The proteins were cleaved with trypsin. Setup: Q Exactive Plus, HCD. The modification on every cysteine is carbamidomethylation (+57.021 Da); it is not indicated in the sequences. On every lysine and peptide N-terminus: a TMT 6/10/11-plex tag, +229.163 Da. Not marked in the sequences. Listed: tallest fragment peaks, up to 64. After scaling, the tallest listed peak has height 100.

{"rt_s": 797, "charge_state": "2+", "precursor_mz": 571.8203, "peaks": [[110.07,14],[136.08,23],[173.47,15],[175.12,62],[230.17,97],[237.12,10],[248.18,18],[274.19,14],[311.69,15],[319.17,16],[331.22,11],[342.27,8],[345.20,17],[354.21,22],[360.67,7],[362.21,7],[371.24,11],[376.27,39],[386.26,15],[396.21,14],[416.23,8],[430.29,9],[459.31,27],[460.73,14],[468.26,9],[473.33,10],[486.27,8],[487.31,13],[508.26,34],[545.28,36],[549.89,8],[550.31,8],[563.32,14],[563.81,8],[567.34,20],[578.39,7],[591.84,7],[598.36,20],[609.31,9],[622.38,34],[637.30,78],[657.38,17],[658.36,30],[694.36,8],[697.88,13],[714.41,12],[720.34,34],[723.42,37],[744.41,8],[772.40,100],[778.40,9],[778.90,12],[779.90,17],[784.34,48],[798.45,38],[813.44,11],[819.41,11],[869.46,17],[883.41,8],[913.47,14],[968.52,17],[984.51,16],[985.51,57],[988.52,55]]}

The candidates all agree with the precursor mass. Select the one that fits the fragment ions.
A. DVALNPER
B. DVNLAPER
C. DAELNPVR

Answer: C (DAELNPVR).

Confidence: 99%
Explained peaks: 772.40 is b5; 230.17 is cleaved tag; 175.12 is y1; 798.45 is y7; 545.28 is b3; 658.36 is b4; 354.21 is y3-NH3; 598.36 is y5; 869.46 is b6; 968.52 is b7; 345.20 is b1; 274.19 is y2; 371.24 is y3; 468.26 is y4-NH3; 744.41 is a5; 416.23 is b2